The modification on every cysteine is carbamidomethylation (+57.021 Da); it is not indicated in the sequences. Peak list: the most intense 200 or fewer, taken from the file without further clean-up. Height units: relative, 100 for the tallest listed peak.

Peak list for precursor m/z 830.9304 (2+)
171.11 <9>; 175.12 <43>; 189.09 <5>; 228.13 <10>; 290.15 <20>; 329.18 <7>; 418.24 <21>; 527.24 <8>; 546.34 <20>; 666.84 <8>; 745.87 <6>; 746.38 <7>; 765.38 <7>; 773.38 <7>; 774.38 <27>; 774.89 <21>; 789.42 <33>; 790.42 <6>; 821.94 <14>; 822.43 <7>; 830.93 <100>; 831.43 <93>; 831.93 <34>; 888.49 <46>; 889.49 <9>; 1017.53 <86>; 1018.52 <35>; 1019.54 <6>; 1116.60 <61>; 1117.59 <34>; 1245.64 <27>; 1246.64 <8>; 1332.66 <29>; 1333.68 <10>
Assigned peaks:
830.93 precursor++
831.43 precursor++ iso1
1017.53 y8
1116.60 y9
888.49 y7
175.12 y1
831.93 precursor++ iso2
789.42 y6
1332.66 y11
774.38 y14++
1245.64 y10
774.89 y14++ iso1
418.24 y3
546.34 y4
290.15 y2
228.13 b3
889.49 y7 iso1
171.11 b2
1246.64 y10 iso1
666.84 y11++
527.24 b6-H2O
329.18 b4
746.38 y13++ iso1
765.38 y14-H2O++
790.42 y6 iso1
745.87 y13++
Peptide call: IGGTSEVEVNEKKDR (almost certain)
Modifications: none
Theoretical neutral mass: 1659.8428 Da
Error: +2.1 ppm
Share of listed intensity explained: 86%
Order not shown by the fragments: N10-E11

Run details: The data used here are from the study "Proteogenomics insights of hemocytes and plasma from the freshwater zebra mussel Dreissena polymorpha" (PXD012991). Derived from Dreissena polymorpha. Protease used: trypsin. Spectra from Q Exactive.